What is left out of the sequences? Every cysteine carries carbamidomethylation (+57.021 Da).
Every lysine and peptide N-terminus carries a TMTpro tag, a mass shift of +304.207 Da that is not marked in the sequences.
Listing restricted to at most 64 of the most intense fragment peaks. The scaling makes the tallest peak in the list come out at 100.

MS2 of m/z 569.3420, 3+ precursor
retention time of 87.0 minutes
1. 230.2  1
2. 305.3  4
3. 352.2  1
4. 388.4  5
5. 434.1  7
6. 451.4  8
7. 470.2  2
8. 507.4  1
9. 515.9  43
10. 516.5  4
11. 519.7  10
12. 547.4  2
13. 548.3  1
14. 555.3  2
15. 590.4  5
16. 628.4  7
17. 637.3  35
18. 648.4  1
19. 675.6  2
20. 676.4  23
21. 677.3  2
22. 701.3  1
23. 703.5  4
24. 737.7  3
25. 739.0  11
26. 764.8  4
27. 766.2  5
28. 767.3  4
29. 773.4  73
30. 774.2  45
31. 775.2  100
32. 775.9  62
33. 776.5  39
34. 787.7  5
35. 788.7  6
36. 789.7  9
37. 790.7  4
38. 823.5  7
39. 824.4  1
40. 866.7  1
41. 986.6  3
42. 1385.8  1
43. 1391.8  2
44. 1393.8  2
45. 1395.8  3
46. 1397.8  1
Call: ELEFYLRK (confident, 99%)
PTMs: only the fixed ones
Elemental formula: C68[13C]14H130N14[15N]4O20
Calculated monoisotopic mass: 1705.0060 Da
Precursor error: -1.1 ppm
Intensity explained: 24%
Bonds covered: 6 of 7
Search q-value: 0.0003
Protein match: Small ribosomal subunit protein eS8 (RPS8, P62241)
Position in protein: 194-201
Organism: Homo sapiens
Interpreted peaks:
* 515.9 = y5++
* 637.3 = y7++
* 676.4 = b3
* 451.4 = y1
* 823.5 = b4
* 590.4 = y2-NH3
* 703.5 = y3-NH3
* 986.6 = b5
* 677.3 = b3 iso1
* 547.4 = b2
* 824.4 = b4 iso1

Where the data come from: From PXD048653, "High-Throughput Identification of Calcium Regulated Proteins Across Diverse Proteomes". Species of origin: Homo sapiens. Experimental condition: strain: HEK293T; material: cell lysate, soluble fraction after heating; treatment: thermal gradient 42-62 °C (PISA); fraction: 2. Protein digestion was performed with trypsin. The spectra come from Orbitrap Eclipse, and fragmentation was by CID. Fragment m/z values are accurate only to about 0.5.